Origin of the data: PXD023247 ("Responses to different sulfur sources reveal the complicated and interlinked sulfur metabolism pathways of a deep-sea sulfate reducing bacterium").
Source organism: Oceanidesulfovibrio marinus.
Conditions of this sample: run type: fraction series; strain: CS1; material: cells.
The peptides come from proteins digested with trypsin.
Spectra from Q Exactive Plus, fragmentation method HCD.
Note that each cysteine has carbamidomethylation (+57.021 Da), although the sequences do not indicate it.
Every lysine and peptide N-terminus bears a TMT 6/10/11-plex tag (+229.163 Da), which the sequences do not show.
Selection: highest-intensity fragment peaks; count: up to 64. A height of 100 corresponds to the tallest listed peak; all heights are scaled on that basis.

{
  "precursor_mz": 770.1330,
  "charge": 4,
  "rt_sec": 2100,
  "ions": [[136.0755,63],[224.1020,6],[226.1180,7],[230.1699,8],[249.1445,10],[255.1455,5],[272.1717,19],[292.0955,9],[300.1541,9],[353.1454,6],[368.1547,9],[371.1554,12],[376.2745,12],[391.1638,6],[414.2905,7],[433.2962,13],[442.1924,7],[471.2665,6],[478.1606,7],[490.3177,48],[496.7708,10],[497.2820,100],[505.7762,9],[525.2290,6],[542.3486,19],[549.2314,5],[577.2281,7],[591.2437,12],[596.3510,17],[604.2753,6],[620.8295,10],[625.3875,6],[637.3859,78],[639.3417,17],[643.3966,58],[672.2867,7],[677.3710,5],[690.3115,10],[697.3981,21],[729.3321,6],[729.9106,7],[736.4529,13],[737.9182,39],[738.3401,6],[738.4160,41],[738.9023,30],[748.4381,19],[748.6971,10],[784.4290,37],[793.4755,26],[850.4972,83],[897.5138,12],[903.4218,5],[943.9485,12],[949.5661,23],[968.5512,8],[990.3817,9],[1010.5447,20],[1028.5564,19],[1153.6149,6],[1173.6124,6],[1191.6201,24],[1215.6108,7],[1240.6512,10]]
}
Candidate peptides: {"LAQTPSGGSYPGSEATESCALSTVPQPR": "90%"}
Calculated monoisotopic mass: 3076.4974 Da
Intensity explained: 45%
Precursor neutral mass: 3076.503 Da
Residues whose order the peaks leave open: L1-A2, P5-S9, P11-E17, S18-C19, P25-Q26, P27-R28
Peak identities: 136.08 immonium Y | 226.12 int PQ | 230.17 intact tag | 249.14 y4++ | 255.15 y2-NH3 | 272.17 y2 | 371.16 int PGSE | 414.29 b2 | 442.19 int PGSEA | 478.16 int TESC | 497.28 y4 | 542.35 b3 | 549.23 int PSGGSY | 596.35 y5 | 625.39 b4-H2O | 643.40 b4 | 697.40 y6 | 784.43 y7 | 897.51 y8 | 943.95 y18++ | 968.55 y9 | 1010.54 b9-H2O | 1028.56 b9 | 1173.61 b10-H2O | 1191.62 b10 | 1215.61 y11